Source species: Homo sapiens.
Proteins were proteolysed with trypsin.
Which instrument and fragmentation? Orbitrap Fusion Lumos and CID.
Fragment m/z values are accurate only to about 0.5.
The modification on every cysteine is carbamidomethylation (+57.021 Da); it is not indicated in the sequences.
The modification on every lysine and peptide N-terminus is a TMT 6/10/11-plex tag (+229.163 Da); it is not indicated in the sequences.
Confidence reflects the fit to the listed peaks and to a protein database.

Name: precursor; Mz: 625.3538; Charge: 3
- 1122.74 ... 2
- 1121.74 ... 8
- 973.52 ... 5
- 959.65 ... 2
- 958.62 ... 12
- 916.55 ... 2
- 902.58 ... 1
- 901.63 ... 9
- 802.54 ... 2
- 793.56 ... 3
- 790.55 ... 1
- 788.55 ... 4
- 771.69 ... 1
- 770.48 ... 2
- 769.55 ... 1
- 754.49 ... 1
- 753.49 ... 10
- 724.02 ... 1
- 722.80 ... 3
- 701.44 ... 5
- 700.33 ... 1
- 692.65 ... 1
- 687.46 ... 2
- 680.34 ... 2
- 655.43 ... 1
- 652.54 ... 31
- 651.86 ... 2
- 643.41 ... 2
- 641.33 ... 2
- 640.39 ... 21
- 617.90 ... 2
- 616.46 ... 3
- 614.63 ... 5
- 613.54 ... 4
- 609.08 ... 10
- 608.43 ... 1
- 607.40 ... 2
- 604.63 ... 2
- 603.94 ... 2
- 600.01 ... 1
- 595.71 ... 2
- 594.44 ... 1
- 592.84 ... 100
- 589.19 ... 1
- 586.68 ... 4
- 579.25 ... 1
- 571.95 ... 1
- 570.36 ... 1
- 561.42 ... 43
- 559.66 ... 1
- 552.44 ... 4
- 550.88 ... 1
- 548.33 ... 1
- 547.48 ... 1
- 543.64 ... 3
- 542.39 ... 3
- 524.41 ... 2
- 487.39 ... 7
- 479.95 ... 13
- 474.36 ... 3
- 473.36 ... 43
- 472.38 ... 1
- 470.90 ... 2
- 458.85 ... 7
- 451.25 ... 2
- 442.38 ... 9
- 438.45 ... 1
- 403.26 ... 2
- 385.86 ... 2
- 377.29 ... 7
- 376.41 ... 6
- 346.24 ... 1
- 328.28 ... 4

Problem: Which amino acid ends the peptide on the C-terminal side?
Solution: Lysine, i.e. K.

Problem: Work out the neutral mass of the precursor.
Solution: It comes to 1873.040 Da, via (m/z − 1.00728) × 3.

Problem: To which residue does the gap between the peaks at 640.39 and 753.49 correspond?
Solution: A gap of 113.10 fits leucine or isoleucine (L/I), residue mass 113.08.

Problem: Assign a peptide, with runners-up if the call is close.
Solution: VISGTTLGYLS(ph)PK
Probability: 99%

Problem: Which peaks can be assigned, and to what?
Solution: 376.41 -> y1, 473.36 -> y2, 640.39 -> y3, 753.49 -> y4, 377.29 -> y4++, 916.55 -> y5, 458.85 -> y5++, 973.52 -> y6, 487.39 -> y6++, 442.38 -> b2, 687.46 -> b5, 788.55 -> b6, 901.63 -> b7, 958.62 -> b8, 479.95 -> b8++, 1121.74 -> b9, 561.42 -> b9++, 542.39 -> y3-H3PO4, 328.28 -> y4-H3PO4++, 770.48 -> b6-H2O, 470.90 -> b8-H2O++, 552.44 -> b9-H2O++, 609.08 -> b10-H2O++, 652.54 -> b11-H3PO4++, 592.84 -> precursor-H3PO4+++, 474.36 -> y2 isotope, 641.33 -> y3 isotope, 754.49 -> y4 isotope, 902.58 -> b7 isotope, 959.65 -> b8 isotope, 1122.74 -> b9 isotope

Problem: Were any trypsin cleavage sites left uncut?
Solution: Missed sites: 0.

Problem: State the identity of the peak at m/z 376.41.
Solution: The identity of the m/z 376.41 peak is y1: the last residue (K), charge 1+.

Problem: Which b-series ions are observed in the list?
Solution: b2, b5, b6, b7, b8 and b9.